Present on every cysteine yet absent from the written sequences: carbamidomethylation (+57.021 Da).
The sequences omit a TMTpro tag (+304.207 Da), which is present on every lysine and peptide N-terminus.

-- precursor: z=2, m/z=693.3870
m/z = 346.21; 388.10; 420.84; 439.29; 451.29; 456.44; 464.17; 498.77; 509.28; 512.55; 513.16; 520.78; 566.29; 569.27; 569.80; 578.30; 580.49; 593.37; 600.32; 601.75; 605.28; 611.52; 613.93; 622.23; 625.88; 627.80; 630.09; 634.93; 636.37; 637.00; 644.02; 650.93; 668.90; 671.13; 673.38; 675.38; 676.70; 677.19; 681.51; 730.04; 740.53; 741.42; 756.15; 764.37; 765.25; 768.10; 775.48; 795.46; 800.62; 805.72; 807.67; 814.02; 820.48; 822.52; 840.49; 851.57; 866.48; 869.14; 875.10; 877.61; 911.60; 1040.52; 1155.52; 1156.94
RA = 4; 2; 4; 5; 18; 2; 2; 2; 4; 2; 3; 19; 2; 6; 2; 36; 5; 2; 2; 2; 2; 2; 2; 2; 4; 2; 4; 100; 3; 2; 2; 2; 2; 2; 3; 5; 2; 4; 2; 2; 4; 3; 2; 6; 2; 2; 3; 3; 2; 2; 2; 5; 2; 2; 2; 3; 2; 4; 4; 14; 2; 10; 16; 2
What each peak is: {"y3": 346.21, "y4": 509.28, "y5": 622.23, "y7": 866.48, "b4": 764.37, "b5": 877.61, "b6": 1040.52, "b7": 1155.52, "b3-17": 600.32, "b4 M+1": 765.25}
First choice: NTPFLYDLV
Chance of being right: 0.99
Formula: C60[13C]7H101N11[15N]2O18 | Calculated monoisotopic mass: 1384.7563 Da | Share of listed intensity explained: 17% | Bond coverage: 5 of 8 | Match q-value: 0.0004 | Cleavage: one end was not made by the enzyme

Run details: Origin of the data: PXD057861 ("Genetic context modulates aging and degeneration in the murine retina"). organism=Mus musculus. Sample conditions: material: retina; mixed conditions: nine mouse strains at 4, 12 and 18 months, both sexes, plus pooled carrier channel. Digestion: trypsin. The measurements used Orbitrap Eclipse as the mass spectrometer and CID for fragmentation. Expect fragment mass errors of up to 0.5 m/z.